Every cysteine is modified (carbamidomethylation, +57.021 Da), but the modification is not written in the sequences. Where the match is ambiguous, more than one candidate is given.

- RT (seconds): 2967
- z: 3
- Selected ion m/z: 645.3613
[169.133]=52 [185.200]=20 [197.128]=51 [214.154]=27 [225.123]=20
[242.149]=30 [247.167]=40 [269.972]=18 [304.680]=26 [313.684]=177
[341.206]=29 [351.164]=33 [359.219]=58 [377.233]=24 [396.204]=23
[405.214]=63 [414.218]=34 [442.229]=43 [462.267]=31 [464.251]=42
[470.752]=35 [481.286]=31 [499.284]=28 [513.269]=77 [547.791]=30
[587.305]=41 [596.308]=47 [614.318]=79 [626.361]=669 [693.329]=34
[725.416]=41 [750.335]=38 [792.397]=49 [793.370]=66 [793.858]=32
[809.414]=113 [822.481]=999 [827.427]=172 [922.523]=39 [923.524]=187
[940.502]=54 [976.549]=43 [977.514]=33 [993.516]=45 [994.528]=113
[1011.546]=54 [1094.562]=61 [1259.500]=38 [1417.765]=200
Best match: QLGSLPSSGLATPVPGTPVR (high, 90%)
Mods: none; Bonds covered: 8 of 19; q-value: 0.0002
Ion assignments: internal PV-CO (169.133) | internal PV (197.128) | a(2) (214.154) | b(2)-NH3 (225.123) | b(2) (242.149) | y(6)-H2O++ (304.680) | y(6)++ (313.684) | internal PSSGL (442.229) | y(9)++ (462.267) | b(5) (499.284) | y(6) (626.361) | y(7) (725.416) | b(9)-H2O (809.414) | y(8) (822.481) | b(9) (827.427) | y(9) (923.524) | b(10) (940.502) | y(10)-H2O (976.549) | b(11)-NH3 (994.528) | b(11) (1011.546) | y(15)-H2O (1417.765)

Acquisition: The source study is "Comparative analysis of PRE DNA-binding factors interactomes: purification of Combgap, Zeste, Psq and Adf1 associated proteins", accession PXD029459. This sample is of Drosophila melanogaster origin. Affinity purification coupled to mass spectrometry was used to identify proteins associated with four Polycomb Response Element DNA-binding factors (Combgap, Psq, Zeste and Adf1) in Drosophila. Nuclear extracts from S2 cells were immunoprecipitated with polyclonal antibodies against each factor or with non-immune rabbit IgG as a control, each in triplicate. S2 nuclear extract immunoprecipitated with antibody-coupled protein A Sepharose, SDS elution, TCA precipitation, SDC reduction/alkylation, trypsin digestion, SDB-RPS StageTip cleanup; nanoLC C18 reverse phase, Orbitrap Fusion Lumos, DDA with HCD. Recorded for this sample: strain: S2 cells; material: nuclear extract; extract: immunoprecipitation eluate. Proteolysis was carried out with trypsin. MS/MS acquired on Orbitrap Fusion Lumos.